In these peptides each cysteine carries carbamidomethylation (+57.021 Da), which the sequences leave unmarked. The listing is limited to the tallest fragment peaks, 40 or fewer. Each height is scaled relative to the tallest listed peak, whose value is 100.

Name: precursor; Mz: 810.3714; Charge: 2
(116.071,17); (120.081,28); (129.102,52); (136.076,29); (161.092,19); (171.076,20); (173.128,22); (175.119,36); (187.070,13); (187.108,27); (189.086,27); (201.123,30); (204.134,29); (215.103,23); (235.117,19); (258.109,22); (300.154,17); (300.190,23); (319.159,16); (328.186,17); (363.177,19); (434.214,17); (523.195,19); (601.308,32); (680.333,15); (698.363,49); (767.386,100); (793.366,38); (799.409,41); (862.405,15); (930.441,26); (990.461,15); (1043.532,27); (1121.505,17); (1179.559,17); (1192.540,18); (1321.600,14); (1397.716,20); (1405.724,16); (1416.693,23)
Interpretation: STSDGELMTPHQAFV
ID confidence: 90%
Mods: none | Formula: C69H106N18O25S | Calculated mass: 1618.7297 Da | Error: -0.9 ppm | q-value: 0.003 | Protein match: Dolichyl-diphosphooligosaccharide--protein glycosyltransferase subunit 2 (NEMVEDRAFT_v1g245416, A7SI16) | Residues: 442-456 | Species: Nematostella vectensis | Precursor neutral mass: 1618.728 Da
Labelled peaks:
120.081  immonium F
161.092  a(2)
171.076  b(2)-18
189.086  b(2)
258.109  b(3)-18
300.154  int GEL
363.177  int PHQ
434.214  int PHQA
601.308  y(5)
698.363  y(6)
799.409  y(7)
930.441  y(8)
1043.532  y(9)

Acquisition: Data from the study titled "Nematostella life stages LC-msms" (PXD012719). Species sampled: Nematostella vectensis. The proteins had been digested by trypsin. Instrument used: Q Exactive. The software merged each recognised isotope cluster into one peak at charge 1.